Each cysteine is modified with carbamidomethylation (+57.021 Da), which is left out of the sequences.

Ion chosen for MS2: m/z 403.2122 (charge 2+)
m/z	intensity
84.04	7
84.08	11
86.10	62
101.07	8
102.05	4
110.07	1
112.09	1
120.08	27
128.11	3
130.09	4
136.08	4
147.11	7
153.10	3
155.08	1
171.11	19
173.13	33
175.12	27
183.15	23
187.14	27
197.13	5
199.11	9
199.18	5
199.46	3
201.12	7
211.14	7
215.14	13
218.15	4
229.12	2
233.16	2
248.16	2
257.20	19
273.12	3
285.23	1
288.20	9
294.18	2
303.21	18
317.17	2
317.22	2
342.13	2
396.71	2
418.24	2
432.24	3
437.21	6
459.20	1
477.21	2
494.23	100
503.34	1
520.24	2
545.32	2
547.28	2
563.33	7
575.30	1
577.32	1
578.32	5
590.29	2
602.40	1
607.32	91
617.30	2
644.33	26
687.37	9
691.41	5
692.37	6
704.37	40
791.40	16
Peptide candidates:
1) TPLGFDR - 99%
Molecular formula: C36H56N10O11; Theoretical neutral mass: 804.4130 Da; Matched intensity: 58%; Protein match: dolichyl-diphosphooligosaccharide--protein glycotransferase (G4LZ93); Residues: 698-704; Species: Schistosoma mansoni; Stretches of unproven order: F5-D6
Peaks accounted for: imm L/I at 86.10 | imm R-NH3 at 112.09 | imm F at 120.08 | a_2 at 171.11 | y_1 at 175.12 | int PL-CO at 183.15 | b_2 at 199.11 | int PL at 211.14 | y_2-NH3 at 273.12 | b_3-H2O at 294.18 | y_3 at 437.21 | y_4-NH3 at 477.21 | y_4 at 494.23 | y_5-NH3 at 590.29 | y_5 at 607.32 | y_6 at 704.37

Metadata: The sample was sourced from Schistosoma mansoni. Sample details: material: esophageal fragment of adult worm; time: adult, 45 days after mouse infection. The digesting enzyme was trypsin. Measurements were performed with Q Exactive HF as the instrument.